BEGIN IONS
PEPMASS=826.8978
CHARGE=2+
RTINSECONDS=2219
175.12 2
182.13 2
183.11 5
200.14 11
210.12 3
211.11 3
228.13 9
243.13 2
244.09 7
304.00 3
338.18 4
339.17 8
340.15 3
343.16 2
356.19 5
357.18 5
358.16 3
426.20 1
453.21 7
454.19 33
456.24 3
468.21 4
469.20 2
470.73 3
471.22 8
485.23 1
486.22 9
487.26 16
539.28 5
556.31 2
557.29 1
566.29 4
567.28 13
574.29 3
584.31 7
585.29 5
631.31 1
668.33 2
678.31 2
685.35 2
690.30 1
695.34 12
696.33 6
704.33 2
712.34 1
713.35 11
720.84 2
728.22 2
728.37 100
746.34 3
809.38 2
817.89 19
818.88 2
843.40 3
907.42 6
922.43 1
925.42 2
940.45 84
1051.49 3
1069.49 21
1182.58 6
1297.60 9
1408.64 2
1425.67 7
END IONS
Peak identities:
- y1, 175.12
- y5, 487.26
- y6, 574.29
- y7, 631.31
- y8, 728.37
- y9, 843.40
- y10, 940.45
- y10^2, 470.73
- y11, 1069.49
- y12, 1182.58
- y13, 1297.60
- y14, 1425.67
- b2, 228.13
- b3, 356.19
- b4, 471.22
- b5, 584.31
- b6, 713.35
- b8, 925.42
- y10-H2O, 922.43
- y11-H2O, 1051.49
- y14-NH3, 1408.64
- y14-H2O^2, 704.33
- b2-H2O, 210.12
- b2-NH3, 211.11
- b3-H2O, 338.18
- b3-NH3, 339.17
- b4-H2O, 453.21
- b4-NH3, 454.19
- b5-H2O, 566.29
- b5-NH3, 567.28
- b6-H2O, 695.34
- b6-NH3, 696.33
- b8-H2O, 907.42
- a2, 200.14
- a5, 556.31
- a6, 685.35
- parent-H2O^2, 817.89
- int LE, 243.13
- int QD, 244.09
- int DLE-H2O, 340.15
- int VQD, 343.16
- int QDL, 357.18
- int DLE, 358.16
- int VQDL, 456.24
- int QDLE, 486.22
Candidates:
* QVQDLEPDPGSPGSAR | very strong
Share of listed intensity explained: 91%
Bond coverage: 11 of 15
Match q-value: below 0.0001
Source protein: ADP-ribosylhydrolase ARH3 (ADPRS, Q3SYV9)
Location: 55-70
Order not shown by the fragments: Q1-V2, P12-A15

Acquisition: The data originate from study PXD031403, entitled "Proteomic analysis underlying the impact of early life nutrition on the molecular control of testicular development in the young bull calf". The sample was prepared from Bos taurus. Conditions of this sample: material: testes parenchyma. The protease used was trypsin. The peptide ions were fragmented by HCD; the mass spectrometer was Q Exactive.